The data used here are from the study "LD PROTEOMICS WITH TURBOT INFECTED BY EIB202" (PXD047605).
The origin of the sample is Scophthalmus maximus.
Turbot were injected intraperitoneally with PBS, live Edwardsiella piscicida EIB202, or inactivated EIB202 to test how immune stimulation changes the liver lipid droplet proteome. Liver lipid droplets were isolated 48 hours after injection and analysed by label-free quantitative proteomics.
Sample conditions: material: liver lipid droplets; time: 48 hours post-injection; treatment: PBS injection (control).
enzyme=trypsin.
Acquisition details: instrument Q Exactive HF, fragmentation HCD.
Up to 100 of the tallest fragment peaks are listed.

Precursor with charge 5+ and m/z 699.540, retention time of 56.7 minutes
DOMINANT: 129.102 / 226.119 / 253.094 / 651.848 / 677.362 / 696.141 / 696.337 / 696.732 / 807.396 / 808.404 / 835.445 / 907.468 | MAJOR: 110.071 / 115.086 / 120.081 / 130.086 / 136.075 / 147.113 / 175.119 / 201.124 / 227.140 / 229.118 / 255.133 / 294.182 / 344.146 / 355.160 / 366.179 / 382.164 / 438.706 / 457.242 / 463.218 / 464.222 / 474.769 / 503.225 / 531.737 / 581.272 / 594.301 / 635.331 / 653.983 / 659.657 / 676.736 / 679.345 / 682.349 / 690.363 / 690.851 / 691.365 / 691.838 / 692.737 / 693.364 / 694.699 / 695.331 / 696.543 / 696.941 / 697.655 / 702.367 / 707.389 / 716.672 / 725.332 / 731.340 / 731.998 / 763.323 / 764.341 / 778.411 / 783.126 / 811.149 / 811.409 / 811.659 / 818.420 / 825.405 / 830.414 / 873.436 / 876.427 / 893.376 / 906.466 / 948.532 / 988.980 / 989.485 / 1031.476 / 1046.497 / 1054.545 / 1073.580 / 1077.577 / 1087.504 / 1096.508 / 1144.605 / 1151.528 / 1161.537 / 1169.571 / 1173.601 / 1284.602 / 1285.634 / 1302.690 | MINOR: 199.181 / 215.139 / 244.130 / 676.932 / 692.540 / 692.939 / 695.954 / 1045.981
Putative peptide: DHIMEHLEGVIDKPETDMTPQELQLHYFK
Certainty: 99%
Modified residues: none
Share of listed intensity explained: 55%
Backbone bonds with an ion: 21 of 28
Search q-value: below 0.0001
Measured neutral mass: 3492.664 Da
Identified fragments:
y1	147.113
y2	294.182
y3	457.242
y4	594.301
y5	707.389
y6	835.445
y7	948.532
y7 2+	474.769
y8	1077.577
y10	1302.690
y10 2+	651.848
y11 2+	702.367
y13 2+	825.405
y16 2+	988.980
y16 3+	659.657
y20 3+	811.409
y21 3+	830.414
y22 3+	873.436
b2	253.094
b3	366.179
b6	763.323
b6 2+	382.164
b7 2+	438.706
b8 2+	503.225
b9 2+	531.737
b10	1161.537
b10 2+	581.272
b12 2+	695.331
b17 3+	653.983
b18 2+	1045.981
b18 3+	697.655
b19 2+	1096.508
b19 3+	731.340
y1-H2O	129.102
y1-NH3	130.086
y5-NH3	690.363
y6-NH3	818.420
y11-H2O 2+	693.364
b19-H2O 2+	1087.504
prec-NH3 5+	696.141
int. ID-CO	201.124
int. PQ	226.119
int. ID	229.118
int. DK	244.130
int. PQE	355.160
immonium H	110.071
immonium F	120.081
immonium Y	136.075
prec-NH3 5+ iso1	696.337
prec-NH3 5+ iso2	696.543
y16 2+ iso1	989.485